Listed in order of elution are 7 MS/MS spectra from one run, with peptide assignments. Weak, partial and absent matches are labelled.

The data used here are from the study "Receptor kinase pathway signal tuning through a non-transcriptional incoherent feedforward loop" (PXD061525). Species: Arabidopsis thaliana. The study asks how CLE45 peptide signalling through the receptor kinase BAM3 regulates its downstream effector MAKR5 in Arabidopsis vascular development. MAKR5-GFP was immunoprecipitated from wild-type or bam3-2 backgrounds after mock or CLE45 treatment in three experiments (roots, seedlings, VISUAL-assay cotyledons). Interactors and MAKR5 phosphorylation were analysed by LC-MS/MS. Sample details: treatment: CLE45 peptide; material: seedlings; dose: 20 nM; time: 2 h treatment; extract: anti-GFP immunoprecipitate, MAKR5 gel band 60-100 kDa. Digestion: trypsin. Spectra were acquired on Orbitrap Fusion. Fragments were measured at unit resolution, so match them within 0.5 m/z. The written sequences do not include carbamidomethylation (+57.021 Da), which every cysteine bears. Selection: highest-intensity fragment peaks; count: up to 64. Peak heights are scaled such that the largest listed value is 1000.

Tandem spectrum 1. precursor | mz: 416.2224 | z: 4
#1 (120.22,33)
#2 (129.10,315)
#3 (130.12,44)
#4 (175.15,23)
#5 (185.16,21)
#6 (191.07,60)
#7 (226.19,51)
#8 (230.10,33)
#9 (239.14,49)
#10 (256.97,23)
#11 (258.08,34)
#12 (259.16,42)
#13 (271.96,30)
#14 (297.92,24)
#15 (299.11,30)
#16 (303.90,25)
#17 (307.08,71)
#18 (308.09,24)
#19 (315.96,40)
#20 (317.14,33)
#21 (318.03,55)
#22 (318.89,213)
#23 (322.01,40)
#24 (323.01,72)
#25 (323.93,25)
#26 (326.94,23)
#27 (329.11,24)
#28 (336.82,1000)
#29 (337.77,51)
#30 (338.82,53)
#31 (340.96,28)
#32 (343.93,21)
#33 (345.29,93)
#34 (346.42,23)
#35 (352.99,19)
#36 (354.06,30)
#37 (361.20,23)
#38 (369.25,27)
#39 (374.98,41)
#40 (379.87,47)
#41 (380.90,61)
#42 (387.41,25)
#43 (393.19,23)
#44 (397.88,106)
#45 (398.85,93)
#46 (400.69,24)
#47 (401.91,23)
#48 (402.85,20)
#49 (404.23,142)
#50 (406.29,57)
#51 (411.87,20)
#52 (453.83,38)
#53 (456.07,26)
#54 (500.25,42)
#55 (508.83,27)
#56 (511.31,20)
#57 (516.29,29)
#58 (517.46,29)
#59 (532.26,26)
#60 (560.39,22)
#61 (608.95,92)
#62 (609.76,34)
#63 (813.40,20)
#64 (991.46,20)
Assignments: 307.08 -> y2 +CK | 404.23 -> y3 +P | 532.26 -> y4 +K | 991.46 -> y8 | 560.39 -> y9^2 +K | 608.95 -> y10^2 +P | 299.11 -> b3 +VKA | 129.10 -> y1-H2O | 120.22 -> immonium F
Candidate peptides:
* VKAFPKDDQTKPCK	0.98
PTMs: only the fixed ones; Molecular formula: C73H120N20O22S; Backbone bonds with an ion: 7 of 13

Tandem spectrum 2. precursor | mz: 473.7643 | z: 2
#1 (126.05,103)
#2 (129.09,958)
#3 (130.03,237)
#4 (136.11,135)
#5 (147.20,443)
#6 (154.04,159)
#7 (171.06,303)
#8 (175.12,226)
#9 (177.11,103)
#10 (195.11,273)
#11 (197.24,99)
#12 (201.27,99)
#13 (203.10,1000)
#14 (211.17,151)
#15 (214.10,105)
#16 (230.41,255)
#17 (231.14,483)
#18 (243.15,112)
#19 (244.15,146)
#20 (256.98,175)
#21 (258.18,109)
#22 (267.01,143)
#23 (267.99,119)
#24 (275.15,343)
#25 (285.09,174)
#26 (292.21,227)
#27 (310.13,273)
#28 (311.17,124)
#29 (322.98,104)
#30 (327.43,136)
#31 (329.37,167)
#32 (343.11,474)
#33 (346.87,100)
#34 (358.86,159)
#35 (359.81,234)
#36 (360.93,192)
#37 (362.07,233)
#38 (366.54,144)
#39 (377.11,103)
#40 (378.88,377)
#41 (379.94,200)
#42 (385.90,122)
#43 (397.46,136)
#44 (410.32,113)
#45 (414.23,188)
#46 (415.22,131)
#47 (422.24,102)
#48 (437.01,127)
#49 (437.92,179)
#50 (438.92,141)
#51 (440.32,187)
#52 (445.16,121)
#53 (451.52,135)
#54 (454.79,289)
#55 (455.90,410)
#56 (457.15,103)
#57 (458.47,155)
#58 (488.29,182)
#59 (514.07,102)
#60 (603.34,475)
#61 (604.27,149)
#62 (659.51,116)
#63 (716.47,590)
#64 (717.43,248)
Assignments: 147.20 -> y1 +K | 275.15 -> y3 +GA | 343.11 -> b3 +KTL | 129.09 -> y1-H2O
Candidate peptides:
* KTLEEAGAK	0.30
* ETINKVDK	0.10

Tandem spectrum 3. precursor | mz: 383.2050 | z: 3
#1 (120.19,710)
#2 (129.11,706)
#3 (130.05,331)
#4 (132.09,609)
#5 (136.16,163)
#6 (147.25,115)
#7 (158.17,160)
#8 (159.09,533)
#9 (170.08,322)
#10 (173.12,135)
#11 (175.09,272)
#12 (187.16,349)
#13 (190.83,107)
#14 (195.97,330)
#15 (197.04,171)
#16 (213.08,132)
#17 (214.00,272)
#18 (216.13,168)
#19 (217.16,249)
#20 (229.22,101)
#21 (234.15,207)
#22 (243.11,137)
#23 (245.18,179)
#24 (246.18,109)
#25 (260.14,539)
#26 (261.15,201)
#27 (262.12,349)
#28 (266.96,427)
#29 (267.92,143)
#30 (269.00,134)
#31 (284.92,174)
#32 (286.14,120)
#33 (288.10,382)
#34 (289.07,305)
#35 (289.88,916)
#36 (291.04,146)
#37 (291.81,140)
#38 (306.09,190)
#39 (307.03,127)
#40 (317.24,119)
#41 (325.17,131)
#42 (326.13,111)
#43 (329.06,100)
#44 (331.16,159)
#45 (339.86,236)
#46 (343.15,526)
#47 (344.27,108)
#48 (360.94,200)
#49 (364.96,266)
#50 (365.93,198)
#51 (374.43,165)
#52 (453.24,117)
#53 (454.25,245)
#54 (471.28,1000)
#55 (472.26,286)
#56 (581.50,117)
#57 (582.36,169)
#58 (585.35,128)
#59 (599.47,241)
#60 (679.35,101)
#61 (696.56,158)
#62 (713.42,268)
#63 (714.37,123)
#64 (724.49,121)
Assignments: nothing assigned
Candidate peptides: not identified

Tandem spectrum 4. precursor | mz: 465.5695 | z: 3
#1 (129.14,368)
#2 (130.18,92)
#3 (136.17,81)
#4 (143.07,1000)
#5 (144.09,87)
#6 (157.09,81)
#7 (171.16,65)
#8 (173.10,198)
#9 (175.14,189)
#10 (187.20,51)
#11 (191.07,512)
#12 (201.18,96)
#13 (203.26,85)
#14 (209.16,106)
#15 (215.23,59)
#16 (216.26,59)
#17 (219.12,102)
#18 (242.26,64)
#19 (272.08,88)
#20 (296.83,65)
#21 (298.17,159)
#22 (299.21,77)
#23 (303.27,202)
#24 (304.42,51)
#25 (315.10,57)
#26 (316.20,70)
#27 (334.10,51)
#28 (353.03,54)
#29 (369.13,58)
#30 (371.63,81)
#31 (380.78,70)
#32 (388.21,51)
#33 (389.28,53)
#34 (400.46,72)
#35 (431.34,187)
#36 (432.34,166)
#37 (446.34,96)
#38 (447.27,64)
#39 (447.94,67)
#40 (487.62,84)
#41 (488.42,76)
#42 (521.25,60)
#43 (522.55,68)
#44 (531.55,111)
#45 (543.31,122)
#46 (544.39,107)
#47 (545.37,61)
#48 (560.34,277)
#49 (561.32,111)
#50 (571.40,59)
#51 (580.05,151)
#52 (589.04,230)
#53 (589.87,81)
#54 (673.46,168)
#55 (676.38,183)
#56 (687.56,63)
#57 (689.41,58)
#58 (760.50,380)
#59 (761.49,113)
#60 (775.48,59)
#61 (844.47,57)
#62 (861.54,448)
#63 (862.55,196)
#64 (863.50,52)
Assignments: 175.14 -> y1 +R | 303.27 -> y2 +Q | 560.34 -> y4 +KE | 673.46 -> y5 +I | 760.50 -> y6 +S | 380.78 -> y6^2 | 861.54 -> y7 +T | 431.34 -> y7^2 | 531.55 -> y9^2 +SL | 589.04 -> y10^2 +D | 219.12 -> b2 +SM | 334.10 -> b3 +D | 157.09 -> y1-H2O | 543.31 -> y4-NH3 | 844.47 -> y7-NH3 | 580.05 -> y10-H2O^2 | 201.18 -> b2-H2O | 316.20 -> b3-H2O | 191.07 -> a2 | 561.32 -> y4 iso1 | 761.49 -> y6 iso1 | 862.55 -> y7 iso1
Candidate peptides:
* SMDSLTSIKEQR	0.99
PTMs: none; Molecular formula: C56H99N17O22S; Backbone bonds with an ion: 8 of 11

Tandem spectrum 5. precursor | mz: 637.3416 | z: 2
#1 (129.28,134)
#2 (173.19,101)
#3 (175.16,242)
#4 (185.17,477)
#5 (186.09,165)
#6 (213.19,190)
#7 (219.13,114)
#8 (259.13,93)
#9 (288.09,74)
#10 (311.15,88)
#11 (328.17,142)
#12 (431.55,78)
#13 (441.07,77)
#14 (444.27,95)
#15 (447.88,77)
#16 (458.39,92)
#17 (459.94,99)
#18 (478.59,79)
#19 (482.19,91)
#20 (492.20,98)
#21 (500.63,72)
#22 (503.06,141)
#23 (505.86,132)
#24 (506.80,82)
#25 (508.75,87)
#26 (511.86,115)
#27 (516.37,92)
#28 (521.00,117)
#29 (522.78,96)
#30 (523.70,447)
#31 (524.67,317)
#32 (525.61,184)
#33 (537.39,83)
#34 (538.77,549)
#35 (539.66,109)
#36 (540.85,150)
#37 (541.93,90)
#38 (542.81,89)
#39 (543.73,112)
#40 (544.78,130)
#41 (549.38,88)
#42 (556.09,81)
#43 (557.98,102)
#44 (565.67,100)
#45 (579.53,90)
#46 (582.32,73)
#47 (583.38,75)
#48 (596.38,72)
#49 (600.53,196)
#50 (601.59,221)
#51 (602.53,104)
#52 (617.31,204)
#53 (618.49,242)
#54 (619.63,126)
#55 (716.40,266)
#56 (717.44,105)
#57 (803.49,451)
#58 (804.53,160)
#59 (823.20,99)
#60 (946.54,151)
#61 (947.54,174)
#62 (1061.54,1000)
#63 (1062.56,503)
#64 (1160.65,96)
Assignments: 516.37 -> y9^2 | 129.28 -> b2 or y1-H2O
Candidate peptides:
* AGNQVSQELVTK	0.55

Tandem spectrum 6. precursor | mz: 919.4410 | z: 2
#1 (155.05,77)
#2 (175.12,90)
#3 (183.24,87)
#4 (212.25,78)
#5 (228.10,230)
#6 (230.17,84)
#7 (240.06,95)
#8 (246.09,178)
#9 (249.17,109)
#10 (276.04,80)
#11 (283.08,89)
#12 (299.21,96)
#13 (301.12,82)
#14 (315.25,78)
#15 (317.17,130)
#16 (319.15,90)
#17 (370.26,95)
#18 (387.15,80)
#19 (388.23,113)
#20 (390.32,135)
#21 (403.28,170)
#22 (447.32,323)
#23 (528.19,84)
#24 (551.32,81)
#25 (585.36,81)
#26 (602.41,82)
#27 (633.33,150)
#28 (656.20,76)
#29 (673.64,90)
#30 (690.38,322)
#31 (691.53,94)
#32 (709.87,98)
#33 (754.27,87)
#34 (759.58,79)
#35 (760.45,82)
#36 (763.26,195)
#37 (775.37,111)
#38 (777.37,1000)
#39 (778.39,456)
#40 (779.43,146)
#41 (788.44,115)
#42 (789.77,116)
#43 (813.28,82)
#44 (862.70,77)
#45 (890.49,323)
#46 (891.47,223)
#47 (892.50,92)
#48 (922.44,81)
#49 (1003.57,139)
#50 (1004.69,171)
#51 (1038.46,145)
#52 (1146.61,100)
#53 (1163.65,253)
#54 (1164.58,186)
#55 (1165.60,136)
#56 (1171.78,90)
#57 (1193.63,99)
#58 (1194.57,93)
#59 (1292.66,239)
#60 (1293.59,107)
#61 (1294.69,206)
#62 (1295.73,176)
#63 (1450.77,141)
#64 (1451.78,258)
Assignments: nothing assigned
Candidate peptides: unidentified

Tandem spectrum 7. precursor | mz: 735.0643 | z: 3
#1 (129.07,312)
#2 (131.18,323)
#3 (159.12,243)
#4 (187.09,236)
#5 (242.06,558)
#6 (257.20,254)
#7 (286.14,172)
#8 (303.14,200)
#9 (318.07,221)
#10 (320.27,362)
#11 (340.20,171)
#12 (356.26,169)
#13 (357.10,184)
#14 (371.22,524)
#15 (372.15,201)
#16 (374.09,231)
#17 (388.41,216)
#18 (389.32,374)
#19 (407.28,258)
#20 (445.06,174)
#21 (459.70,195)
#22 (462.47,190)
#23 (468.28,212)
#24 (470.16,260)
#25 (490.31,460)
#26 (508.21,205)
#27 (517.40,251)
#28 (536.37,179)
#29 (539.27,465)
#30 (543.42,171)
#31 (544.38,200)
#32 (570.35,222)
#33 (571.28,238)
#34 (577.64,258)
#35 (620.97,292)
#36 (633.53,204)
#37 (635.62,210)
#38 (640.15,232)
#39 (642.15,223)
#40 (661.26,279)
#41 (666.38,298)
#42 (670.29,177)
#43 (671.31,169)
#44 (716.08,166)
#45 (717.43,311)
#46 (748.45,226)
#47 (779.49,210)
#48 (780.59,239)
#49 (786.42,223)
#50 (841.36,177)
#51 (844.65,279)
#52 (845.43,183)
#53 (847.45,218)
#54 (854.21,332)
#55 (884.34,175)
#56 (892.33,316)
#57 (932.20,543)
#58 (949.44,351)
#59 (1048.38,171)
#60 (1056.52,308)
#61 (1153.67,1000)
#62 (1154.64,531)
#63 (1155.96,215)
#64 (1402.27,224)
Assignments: nothing assigned
Candidate peptides: no confident match